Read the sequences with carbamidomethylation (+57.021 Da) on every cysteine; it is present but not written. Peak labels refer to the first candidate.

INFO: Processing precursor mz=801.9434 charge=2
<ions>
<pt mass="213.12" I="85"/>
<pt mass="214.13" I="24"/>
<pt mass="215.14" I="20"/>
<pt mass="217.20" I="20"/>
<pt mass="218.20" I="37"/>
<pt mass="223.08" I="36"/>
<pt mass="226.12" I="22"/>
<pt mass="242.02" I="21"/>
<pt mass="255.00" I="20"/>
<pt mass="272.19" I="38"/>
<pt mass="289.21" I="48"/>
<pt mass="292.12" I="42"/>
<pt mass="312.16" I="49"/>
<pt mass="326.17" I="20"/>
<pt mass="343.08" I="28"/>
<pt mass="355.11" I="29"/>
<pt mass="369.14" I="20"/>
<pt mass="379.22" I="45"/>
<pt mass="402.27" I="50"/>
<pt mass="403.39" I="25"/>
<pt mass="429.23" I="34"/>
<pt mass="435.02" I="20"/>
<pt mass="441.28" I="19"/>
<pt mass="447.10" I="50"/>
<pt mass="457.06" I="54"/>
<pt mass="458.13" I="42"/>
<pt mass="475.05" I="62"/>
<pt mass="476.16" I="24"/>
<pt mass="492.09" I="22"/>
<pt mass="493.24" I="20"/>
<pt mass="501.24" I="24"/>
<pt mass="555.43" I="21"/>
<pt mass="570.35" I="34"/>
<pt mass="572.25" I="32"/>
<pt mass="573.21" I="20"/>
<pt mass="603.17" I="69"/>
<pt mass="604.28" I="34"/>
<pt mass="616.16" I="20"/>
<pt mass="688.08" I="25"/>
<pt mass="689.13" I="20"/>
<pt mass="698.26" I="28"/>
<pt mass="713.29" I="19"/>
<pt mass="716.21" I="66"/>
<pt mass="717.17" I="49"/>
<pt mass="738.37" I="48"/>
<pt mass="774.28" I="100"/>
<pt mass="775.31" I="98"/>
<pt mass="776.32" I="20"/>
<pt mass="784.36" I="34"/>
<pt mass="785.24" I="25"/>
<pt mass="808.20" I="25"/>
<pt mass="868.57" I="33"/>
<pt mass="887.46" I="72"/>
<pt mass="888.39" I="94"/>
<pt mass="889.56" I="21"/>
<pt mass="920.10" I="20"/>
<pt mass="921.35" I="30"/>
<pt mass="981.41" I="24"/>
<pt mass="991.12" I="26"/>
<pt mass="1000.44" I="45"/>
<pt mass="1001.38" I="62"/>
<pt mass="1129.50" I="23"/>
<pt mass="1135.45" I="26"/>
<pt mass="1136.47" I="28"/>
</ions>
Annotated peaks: 218.20 y2 +AK; 289.21 y3 +A; 402.27 y4 +L; 501.24 y5 +V; 572.25 y6 +A; 774.28 y8 +SD; 887.46 y9 +L; 1000.44 y10 +L; 312.16 b3 +(-17.03)-QLS; 475.05 b4 +Y; 603.17 b5 +Q; 716.21 b6 +L; 457.06 b4-H2O; 698.26 b6-H2O; 476.16 b4 isotope; 604.28 b5 isotope
Best hit: (-17.03)-QLSYQLLSDAVLAAK
Assignment confidence: 0.99
Mods: cyclisation to pyroglutamate on the N-terminus
Theoretical neutral mass: 1601.8665 Da
Bonds covered: 10 of 14
Protein's organism: Bacillus subtilis

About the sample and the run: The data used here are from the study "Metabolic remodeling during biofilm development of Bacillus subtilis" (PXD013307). Sample origin: Bacillus subtilis subsp. subtilis NCIB 3610 = ATCC 6051 = DSM 10. Time-resolved study of metabolic remodeling during pellicle biofilm development in Bacillus subtilis, combining metabolomics, transcriptomics and proteomics. Biofilm cells were sampled at time points from 8 to 32 hours of growth; these runs are proteomic analyses of late biofilm time points. Recorded for this sample: strain: NCIB 3610; material: pellicle biofilm cells; time: 28 h. Digestion protease: trypsin. MS2 fragmentation method: HCD. Fragment m/z values are accurate only to about 0.5.